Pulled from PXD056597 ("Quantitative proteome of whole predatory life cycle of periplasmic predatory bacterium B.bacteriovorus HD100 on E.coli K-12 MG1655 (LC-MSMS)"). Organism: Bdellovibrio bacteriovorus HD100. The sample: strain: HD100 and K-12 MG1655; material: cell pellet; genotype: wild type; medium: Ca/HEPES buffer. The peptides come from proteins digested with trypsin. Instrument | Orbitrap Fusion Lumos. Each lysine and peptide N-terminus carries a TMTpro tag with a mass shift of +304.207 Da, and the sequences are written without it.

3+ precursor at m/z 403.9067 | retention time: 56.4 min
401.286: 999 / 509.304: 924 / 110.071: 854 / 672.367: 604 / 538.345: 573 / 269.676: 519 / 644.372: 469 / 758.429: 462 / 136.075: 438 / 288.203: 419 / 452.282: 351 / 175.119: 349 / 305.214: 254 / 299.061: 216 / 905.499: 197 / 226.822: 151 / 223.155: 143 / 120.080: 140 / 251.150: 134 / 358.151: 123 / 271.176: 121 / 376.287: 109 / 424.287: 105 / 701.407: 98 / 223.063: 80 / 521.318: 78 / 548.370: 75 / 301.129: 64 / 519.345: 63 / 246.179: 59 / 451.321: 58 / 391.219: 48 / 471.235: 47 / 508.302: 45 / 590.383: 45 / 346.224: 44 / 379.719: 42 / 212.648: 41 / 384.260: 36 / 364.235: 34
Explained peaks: Imm-H (110.071) | Imm-F (120.080) | Imm-Y (136.075) | y1 (175.119) | int. HI-CO (223.155) | int. HI (251.150) | y4++ (269.676) | y2-NH3 (271.176) | y2 (288.203) | int. YH (301.129) | cleaved tag (305.214) | int. GYH (358.151) | int. HII (364.235) | y6++ (379.719) | y3-NH3 (384.260) | y3 (401.286) | a1 (424.287) | b1 (452.282) | int. GYHI (471.235) | b2 (509.304) | y4-NH3 (521.318) | y4 (538.345) | a3 (644.372) | b3 (672.367) | y5 (701.407) | y6 (758.429)
Putative peptide: FGYHIIR - 99%
Modified residues: only the fixed ones | Error: -0.7 ppm | Share of listed intensity explained: 87% | Cleavages seen: 6 of 6 | Precursor neutral mass: 1208.698 Da | Order not fixed by the main ion series: none